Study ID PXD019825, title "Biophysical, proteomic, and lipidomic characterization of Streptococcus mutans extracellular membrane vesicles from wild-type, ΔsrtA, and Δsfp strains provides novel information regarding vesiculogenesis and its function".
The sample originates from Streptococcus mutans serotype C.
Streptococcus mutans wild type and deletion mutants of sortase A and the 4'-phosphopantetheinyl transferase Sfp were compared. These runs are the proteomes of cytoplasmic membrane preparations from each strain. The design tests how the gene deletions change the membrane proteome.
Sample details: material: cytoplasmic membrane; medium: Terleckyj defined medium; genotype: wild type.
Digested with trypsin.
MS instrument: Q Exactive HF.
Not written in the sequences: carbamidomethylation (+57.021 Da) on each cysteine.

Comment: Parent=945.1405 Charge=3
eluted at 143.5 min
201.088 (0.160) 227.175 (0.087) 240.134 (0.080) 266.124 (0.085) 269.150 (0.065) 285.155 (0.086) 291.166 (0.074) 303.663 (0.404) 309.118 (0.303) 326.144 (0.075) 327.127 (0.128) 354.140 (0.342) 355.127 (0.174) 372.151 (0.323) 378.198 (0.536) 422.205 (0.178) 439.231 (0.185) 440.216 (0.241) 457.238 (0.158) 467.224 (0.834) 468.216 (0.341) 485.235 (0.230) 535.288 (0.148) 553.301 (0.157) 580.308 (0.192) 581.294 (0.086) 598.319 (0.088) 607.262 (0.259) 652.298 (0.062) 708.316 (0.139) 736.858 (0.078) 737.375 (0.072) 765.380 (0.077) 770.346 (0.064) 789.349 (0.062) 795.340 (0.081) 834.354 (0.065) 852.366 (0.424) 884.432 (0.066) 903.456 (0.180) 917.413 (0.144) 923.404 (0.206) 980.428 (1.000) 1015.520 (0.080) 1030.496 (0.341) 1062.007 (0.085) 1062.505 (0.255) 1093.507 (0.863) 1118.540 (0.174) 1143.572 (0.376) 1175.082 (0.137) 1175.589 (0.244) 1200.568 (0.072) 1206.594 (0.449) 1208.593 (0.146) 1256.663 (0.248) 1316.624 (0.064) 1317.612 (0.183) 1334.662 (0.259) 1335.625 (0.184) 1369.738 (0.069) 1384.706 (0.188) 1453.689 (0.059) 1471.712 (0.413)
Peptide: EAGNIILFFDEIHQILGAGSTGGDSGSK (0.99)
Precursor error: +2.4 ppm
Bond coverage: 17 of 27
Species: Streptococcus mutans
Residues whose order the peaks leave open: E1-A2, G3-N4, F8-I12, G22-D24, G26-K28
Assignments: b2 at 201.09, internal-II at 227.18, internal-HQ at 266.12, internal-GNI at 285.16, y3 at 291.17, b4-H2O at 354.14, b4-NH3 at 355.13, b4 at 372.15, y4 at 378.20, a5 at 457.24, b5-H2O at 467.22, b5 at 485.24, b6-H2O at 580.31, b6-NH3 at 581.29, b6 at 598.32, y7 at 607.26, y8 at 708.32, y9 at 795.34, y10-H2O at 834.35, y10 at 852.37, y11 at 923.40, y12 at 980.43, y21(2+) at 1062.01, y13 at 1093.51, y22(2+) at 1118.54, y23(2+) at 1175.08, y23(2+)+i at 1175.59, y14 at 1206.59, y15-NH3 at 1317.61, y15 at 1334.66, b27-NH3(2+) at 1335.63, y16-H2O at 1453.69, y16 at 1471.71